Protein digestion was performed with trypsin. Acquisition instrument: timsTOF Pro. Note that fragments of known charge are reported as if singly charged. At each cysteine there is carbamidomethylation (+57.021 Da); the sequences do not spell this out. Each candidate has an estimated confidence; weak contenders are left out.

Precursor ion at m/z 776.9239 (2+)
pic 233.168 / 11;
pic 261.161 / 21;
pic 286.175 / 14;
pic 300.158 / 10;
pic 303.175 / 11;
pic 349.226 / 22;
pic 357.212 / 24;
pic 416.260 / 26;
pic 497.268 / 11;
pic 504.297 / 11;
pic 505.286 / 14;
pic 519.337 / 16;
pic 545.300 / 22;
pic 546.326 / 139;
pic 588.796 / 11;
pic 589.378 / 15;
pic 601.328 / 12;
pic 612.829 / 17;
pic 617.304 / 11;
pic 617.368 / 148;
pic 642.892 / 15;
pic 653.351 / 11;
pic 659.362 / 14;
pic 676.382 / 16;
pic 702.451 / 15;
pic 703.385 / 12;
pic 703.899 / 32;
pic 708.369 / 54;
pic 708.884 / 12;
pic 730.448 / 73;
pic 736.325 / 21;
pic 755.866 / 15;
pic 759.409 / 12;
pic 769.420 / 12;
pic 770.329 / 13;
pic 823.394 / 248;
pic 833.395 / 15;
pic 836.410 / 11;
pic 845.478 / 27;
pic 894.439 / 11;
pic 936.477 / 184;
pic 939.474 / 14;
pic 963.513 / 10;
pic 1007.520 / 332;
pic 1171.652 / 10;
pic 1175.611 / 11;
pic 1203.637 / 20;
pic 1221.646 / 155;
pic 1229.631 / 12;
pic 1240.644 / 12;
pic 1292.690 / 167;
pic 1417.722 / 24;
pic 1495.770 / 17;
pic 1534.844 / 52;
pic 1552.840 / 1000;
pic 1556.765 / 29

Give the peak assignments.
  303.175 y2
  416.260 y3
  545.300 y4
  708.369 y5
  823.394 y6
  936.477 y7
  1007.520 y8
  1221.646 y9
  1292.690 y10
  703.385 y11(2+)
  261.161 b2
  546.326 b4
  617.368 b5
  730.448 b6
  845.478 b7
  1203.637 y9-18
  357.212 b6-17(2+)
  233.168 a2
  702.451 a6
  1552.840 parent
  286.175 internal AK(hib)

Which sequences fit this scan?
FLAK(hib)AIDYEIQR
Match probability: 90%

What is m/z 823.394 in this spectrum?
You are looking at y6 at m/z 823.394, which corresponds to the last 6 residues (DYEIQR), charge 1+.

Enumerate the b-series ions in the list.
b2, b4, b5, b6 and b7.